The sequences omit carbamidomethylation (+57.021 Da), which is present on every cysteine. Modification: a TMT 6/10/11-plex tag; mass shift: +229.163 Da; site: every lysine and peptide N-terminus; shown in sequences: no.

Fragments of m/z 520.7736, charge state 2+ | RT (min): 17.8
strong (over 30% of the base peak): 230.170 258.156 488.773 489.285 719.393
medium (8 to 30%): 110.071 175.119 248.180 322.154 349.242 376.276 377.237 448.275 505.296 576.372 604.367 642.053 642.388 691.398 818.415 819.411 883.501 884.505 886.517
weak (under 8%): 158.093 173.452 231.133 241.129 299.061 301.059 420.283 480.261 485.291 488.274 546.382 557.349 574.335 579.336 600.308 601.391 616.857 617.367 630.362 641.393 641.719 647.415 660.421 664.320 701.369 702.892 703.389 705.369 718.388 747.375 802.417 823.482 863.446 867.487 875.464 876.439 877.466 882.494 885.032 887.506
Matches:
#1 FAGVDM(+15.99)R, 99%
Modifications: oxidation on M6; Chemical formula: C42[13C]4H74N11[15N]O13S; Calculated monoisotopic mass: 1039.5324 Da; Error: +0.3 ppm; Share of listed intensity explained: 61%; Neutral mass: 1039.533 Da
Fragment annotation:
mz,ion
258.156,y_2-CH4SO
488.773,prec-CH4SO++
719.393,b_5
230.170,tag ion
322.154,y_2
175.119,y_1
349.242,a_1
377.237,b_1
505.296,b_3
576.372,a_4
604.367,b_4
448.275,b_2
691.398,a_5
158.093,y_1-NH3
600.308,y_6-CH4SO
420.283,a_2

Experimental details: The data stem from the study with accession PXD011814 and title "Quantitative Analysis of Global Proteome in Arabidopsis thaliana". The sample analysed here came from Arabidopsis thaliana. Experimental condition: material: seedling. Enzyme used for proteolysis: trypsin. Instrument = Q Exactive; fragmentation = HCD.